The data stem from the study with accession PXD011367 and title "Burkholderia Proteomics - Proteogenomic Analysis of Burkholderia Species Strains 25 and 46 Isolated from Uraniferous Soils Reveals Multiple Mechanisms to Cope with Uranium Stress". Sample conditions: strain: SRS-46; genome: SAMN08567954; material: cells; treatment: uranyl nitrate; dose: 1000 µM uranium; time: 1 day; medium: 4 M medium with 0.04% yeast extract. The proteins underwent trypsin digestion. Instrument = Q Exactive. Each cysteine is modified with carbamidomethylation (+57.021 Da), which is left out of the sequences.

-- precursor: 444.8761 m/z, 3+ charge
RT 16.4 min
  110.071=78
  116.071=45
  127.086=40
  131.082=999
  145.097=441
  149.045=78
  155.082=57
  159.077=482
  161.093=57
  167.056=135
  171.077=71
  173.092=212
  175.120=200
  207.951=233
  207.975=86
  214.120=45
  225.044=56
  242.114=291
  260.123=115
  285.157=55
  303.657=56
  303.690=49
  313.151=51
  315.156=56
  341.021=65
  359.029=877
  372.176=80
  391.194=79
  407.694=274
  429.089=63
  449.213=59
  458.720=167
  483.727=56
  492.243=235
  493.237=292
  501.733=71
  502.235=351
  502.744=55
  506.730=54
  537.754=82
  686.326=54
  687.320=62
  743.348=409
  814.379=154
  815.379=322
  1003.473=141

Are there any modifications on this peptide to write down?
No reportable modification.

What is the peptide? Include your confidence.
SATASTAGGHTSER [almost certain, 99%]

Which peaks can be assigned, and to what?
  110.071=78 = immonium H
  116.071=45 = ?
  127.086=40 = ?
  131.082=999 = a2+
  145.097=441 = int(AT-CO)
  149.045=78 = ?
  155.082=57 = int(AT-H2O)
  159.077=482 = b2+
  161.093=57 = ?
  167.056=135 = ?
  171.077=71 = ?
  173.092=212 = int(AT)
  175.120=200 = y1+
  207.951=233 = ?
  207.975=86 = ?
  214.120=45 = ?
  225.044=56 = ?
  242.114=291 = b3-H2O+
  260.123=115 = b3+
  285.157=55 = ?
  303.657=56 = ?
  303.690=49 = ?
  313.151=51 = b4-H2O+
  315.156=56 = y5++
  341.021=65 = ?
  359.029=877 = ?
  372.176=80 = y7++
  391.194=79 = y3+
  407.694=274 = y8++
  429.089=63 = ?
  449.213=59 = y9-H2O++
  458.720=167 = ?
  483.727=56 = ?
  492.243=235 = y4+
  493.237=292 = ?
  501.733=71 = y10++
  502.235=351 = ?
  502.744=55 = ?
  506.730=54 = ?
  537.754=82 = ?
  686.326=54 = y6+
  687.320=62 = ?
  743.348=409 = y7+
  814.379=154 = y8+
  815.379=322 = ?
  1003.473=141 = ?

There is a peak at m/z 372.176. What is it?
m/z 372.176: y7++, the last 7 residues (GGHTSER), charge 2+.

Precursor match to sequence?
Error in ppm: -0.1 (calculated m/z 444.8761).

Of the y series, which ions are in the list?
y1, y3, y4, y5, y6, y7, y8 and y10.

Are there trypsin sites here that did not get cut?
There are none.